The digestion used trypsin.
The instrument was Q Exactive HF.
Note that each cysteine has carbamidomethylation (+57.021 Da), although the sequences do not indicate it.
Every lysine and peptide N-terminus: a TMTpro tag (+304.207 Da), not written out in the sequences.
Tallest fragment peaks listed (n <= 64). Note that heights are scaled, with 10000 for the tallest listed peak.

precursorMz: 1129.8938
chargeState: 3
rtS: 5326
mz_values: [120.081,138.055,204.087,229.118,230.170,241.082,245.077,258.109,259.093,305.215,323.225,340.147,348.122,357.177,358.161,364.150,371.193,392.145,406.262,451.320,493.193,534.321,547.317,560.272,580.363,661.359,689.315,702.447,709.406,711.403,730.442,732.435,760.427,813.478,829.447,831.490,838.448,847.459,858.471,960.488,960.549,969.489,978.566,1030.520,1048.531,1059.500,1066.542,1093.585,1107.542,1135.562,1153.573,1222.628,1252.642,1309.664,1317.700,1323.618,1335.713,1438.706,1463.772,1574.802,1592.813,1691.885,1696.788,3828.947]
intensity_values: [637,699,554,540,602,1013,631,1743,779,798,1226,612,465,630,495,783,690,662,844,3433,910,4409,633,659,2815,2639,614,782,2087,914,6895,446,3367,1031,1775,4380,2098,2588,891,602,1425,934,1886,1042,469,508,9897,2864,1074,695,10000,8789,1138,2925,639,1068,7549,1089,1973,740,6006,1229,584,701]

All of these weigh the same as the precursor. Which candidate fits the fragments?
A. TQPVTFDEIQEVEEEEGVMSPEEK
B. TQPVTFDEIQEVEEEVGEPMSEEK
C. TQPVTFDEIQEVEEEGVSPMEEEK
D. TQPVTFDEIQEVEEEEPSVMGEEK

TQPVTFDEIQEVEEEGVSPMEEEK, listed as C. The matched b and y ions number 17 for A, 18 for B, 22 for C and 17 for D.

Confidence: almost certain
Peak labels:
1153.573,y7
1066.542,y6
1222.628,b8
1335.713,b9
730.442,b4
1592.813,b11
534.321,b2
831.490,b5
451.320,y1
1309.664,y9
1093.585,b7
580.363,y2
838.448,y4
709.406,y3
1463.772,b10
978.566,b6
258.109,internal-QE
960.549,b6-18
1691.885,b12
1252.642,y8
1438.706,y10
813.478,b5-18
241.082,internal-EE-18
969.489,y5
493.193,internal-TFDE
406.262,b1
305.215,intact tag
364.150,internal-TFD
702.447,a4
259.093,internal-EE
1574.802,b11-18
1135.562,y7-18
371.193,internal-EIQ
392.145,internal-FDE
560.272,internal-PVTFD
1317.700,b9-18
120.081,F immonium
245.077,internal-DE
357.177,internal-QEV
689.315,internal-PVTFDE
1696.788,y12
229.118,internal-EV
358.161,internal-DEI
1048.531,y6-18